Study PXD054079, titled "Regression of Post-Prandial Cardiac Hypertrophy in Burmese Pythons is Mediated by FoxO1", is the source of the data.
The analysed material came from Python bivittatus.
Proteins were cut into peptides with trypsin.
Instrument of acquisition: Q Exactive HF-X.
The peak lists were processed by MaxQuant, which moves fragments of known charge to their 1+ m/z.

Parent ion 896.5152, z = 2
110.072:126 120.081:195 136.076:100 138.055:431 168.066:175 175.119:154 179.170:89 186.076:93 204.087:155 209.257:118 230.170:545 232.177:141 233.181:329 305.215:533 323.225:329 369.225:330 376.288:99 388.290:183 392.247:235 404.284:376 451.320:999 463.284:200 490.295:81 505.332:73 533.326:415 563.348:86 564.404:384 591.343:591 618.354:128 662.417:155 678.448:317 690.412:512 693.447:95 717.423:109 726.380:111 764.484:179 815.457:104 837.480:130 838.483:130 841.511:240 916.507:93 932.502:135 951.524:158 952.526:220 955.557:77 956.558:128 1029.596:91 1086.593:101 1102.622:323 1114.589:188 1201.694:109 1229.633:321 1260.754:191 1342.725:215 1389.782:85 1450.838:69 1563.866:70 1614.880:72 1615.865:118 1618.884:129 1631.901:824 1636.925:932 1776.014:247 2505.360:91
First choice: [TMTpro]-SAQVFNYNLK[TMTpro]
Confidence: almost certain
Competing matches: -
PTMs: a TMTpro tag on the N-terminus and a TMTpro tag on K10; Molecular formula: C70[13C]14H132N16[15N]4O22; Intensity explained: 39%; Bond coverage: 9 of 9; Source protein: Procollagen-lysine,2-oxoglutarate 5-dioxygenase 1 (PLOD1, A0A9F2RAH2); Residues: 47-56; Organism: Python bivittatus; Order not shown by the fragments: none
Labelled peaks:
  451.320 y1
  591.343 b3
  305.215 intact tag
  690.412 b4
  564.404 y2
  1102.622 y6
  678.448 y3
  841.511 y4
  392.247 b1
  463.284 b2
  120.081 imm(F)
  1114.589 b7
  951.524 b6
  662.417 a4
  838.483 b5 isotope
  837.480 b5
  1201.694 y7
  1086.593 a7
  136.076 imm(Y)
  563.348 a3
  955.557 y5